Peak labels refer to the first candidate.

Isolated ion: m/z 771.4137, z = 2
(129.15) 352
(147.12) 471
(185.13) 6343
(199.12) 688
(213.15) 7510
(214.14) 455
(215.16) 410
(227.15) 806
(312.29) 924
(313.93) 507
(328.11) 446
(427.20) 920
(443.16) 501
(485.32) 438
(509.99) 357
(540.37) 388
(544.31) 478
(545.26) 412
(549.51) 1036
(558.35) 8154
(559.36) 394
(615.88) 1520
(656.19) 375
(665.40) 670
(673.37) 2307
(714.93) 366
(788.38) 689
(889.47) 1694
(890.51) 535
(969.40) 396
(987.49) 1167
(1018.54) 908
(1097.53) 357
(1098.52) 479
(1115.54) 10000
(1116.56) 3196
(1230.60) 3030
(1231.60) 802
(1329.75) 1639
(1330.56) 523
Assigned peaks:
147.12	y1
544.31	y4
673.37	y5
788.38	y6
889.47	y7
1018.54	y8
509.99	y8 2+
1115.54	y9
558.35	y9 2+
1230.60	y10
615.88	y10 2+
1329.75	y11
665.40	y11 2+
714.93	y12 2+
213.15	b2
312.29	b3
427.20	b4
129.15	y1-H2O
1097.53	y9-H2O
1098.52	y9-NH3
549.51	y9-H2O 2+
185.13	a2
890.51	y7 isotope
1116.56	y9 isotope
1231.60	y10 isotope
1330.56	y11 isotope
Candidate: LVVDPETDERLQK
How sure: very strong, 99%
PTMs: none
Chemical formula: C66H112N18O24
Matched intensity: 88%
Bond coverage: 10 of 12
Observed mass: 1540.813 Da
Specificity: one end was not made by the enzyme
Residues the ladder does not order: R10-Q12

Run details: Organism of origin: Sus scrofa domesticus. The study asks which proteins in seminal plasma extracellular vesicles relate to sperm motility in boars. Eight Duroc boars were split into high and low sperm motility groups (four each), and vesicle proteomes were compared by label-free LC-MS/MS alongside whole-transcriptome sequencing. The sample: strain: Duroc; material: seminal plasma extracellular vesicles; method: nano-LC C18, Orbitrap Fusion Lumos, positive mode, data-dependent acquisition. For digestion, trypsin was used. MS2 fragmentation method: HCD. Fragment m/z values are accurate only to about 0.5.